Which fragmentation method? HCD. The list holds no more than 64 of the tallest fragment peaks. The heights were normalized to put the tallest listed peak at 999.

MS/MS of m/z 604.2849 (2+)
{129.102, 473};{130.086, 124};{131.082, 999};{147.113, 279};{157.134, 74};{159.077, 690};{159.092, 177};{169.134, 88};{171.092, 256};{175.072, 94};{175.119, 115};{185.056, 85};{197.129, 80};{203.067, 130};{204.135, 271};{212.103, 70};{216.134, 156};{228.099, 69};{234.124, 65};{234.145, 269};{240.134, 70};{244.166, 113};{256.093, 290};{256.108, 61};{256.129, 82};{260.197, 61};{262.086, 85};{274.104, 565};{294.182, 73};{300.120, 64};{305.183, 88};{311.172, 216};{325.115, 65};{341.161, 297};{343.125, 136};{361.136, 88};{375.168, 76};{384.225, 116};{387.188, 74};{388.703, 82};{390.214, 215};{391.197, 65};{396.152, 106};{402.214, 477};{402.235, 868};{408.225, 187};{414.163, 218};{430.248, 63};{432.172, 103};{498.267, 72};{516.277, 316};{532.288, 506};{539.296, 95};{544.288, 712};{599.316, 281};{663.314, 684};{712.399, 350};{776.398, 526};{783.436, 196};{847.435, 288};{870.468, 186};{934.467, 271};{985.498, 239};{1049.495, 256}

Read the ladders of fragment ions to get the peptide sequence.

Precursor m/z 604.2849, charge 2+, neutral mass 1206.555 Da.

y series, read from the C-terminus, starting from water plus a proton (19.018):
y1 147.113: +128.095 = K
y2 234.145: +87.032 = S
y3 305.183: +71.038 = A
y4 402.235: +97.052 = P
y5 516.277: +114.042 = N
y6 663.314: +147.037 = M(+15.99)
y7 776.398: +113.084 = L/I
y8 847.435: +71.037 = A
y9 934.467: +87.032 = S
y10 1049.495: +115.028 = D
MH+ - last y ion: 158.07 = perhaps A + S, or G + T (order unknown)

Reading the b ions from the N-terminus, with a proton (1.007) as the start:
b2 159.077: +158.070 = perhaps A + S, or G + T (order unknown)
b3 274.104: +115.027 = D
b4 361.136: +87.032 = S
b5 432.172: +71.036 = A

Combined: [158.070 Da]DSALM[Oxidation]NPASK. These steps give only the mass of each gap. Each L may be isoleucine.

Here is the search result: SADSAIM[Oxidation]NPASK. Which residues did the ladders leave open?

158.070: SA, 158.069 by calculation
Its calculated mass is 1206.555 Da, and the precursor gives 1206.555.

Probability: 99%
Peaks accounted for: 129.10 [y1-H2O]; 130.09 [y1-NH3]; 131.08 [a2]; 147.11 [y1]; 159.08 [b2]; 175.07 [int. DS-CO]; 185.06 [int. DS-H2O]; 203.07 [int. DS]; 212.10 [int. NP]; 216.13 [y2-H2O]; 234.15 [y2]; 256.09 [b3-H2O]; 256.13 [int. PAS]; 262.09 [int. M[Oxidation]N]; 274.10 [b3]; 305.18 [y3]; 343.13 [b4-H2O]; 361.14 [b4]; 375.17 [int. IM[Oxidation]N]; 384.23 [y4-H2O]; 387.19 [int. DSAI]; 388.70 [y7(2+)]; 402.24 [y4]; 414.16 [b5-H2O]; 432.17 [b5]; 498.27 [y5-H2O]; 516.28 [y5]; 599.32 [y6-CH4SO]; 663.31 [y6]; 712.40 [y7-CH4SO]; 776.40 [y7]; 783.44 [y8-CH4SO]; 847.44 [y8]; 870.47 [y9-CH4SO]; 934.47 [y9]; 985.50 [y10-CH4SO]; 1049.50 [y10]